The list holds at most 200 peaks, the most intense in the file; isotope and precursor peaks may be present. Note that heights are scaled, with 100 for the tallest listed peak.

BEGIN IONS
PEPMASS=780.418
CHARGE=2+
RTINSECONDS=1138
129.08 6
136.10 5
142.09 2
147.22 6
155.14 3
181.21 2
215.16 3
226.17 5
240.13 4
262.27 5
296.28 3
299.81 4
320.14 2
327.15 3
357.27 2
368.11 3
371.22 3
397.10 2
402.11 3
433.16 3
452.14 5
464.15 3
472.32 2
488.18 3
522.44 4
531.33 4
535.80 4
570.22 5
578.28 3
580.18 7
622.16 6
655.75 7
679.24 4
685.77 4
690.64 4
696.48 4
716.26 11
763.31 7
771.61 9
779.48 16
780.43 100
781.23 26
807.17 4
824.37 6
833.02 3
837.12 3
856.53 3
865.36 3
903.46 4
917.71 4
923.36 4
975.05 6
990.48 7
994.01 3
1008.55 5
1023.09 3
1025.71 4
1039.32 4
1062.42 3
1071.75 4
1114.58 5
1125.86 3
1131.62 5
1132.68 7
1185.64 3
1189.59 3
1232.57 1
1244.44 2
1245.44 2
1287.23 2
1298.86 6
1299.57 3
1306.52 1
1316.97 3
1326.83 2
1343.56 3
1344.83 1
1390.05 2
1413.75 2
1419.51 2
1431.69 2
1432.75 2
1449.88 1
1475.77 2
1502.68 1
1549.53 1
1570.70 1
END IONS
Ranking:
1. KELQASGLTGEALDK (prob. 99%)
PTMs: none | Calculated mass: 1558.8203 Da | Share of listed intensity explained: 19% | Backbone bonds with an ion: 9 of 14 | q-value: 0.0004 | Order not fixed by the main ion series: E2-L3, G7-E11
Annotation: 147.22 y1, 262.27 y2, 903.46 y9, 990.48 y10, 531.33 y11²⁺, 1189.59 y12, 1431.69 y14, 371.22 b3, 570.22 b5, 1114.58 b11, 1185.64 b12, 1298.86 b13, 1413.75 b14, 129.08 y1-H2O, 357.27 y3-H2O, 240.13 b2-H2O, 716.26 y7-NH3 or y14²⁺, 771.61 prec-H2O²⁺

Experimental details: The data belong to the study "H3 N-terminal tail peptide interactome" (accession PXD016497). The sample material stems from Xenopus laevis. Digest: trypsin. Tandem mass spectra were obtained on Orbitrap Fusion by means of HCD fragmentation. Fragment tolerance: 0.5 m/z.